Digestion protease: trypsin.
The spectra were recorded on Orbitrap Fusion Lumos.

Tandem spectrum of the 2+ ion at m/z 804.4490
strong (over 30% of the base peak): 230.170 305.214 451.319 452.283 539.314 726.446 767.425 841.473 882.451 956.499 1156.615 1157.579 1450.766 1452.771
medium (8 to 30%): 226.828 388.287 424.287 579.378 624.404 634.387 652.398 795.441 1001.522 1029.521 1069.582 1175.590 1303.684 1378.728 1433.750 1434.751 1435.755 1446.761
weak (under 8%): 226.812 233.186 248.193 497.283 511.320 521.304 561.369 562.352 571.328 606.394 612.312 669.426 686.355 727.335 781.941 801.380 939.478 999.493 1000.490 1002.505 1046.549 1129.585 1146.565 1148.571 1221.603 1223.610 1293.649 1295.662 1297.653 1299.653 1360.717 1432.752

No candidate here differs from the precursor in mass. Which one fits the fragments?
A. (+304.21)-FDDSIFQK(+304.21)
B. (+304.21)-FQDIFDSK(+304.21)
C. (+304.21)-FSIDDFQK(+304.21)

C. Series b and y, matched ions: 9 for A, 4 for B and 14 for C.

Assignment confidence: secure
Annotated peaks:
- y1, 451.319
- y2, 579.378
- y3, 726.446
- y4, 841.473
- y5, 956.499
- y6, 1069.582
- y7, 1156.615
- b1, 452.283
- b2, 539.314
- b3, 652.398
- b4, 767.425
- b5, 882.451
- b6, 1029.521
- b7, 1157.579
- y2-H2O, 561.369
- y2-NH3, 562.352
- y5-NH3, 939.478
- b2-H2O, 521.304
- b3-H2O, 634.387
- a1, 424.287
- a2, 511.320
- a3, 624.404
- a6, 1001.522
- a7, 1129.585
- p-H2O²⁺, 795.441
- tag ion, 305.214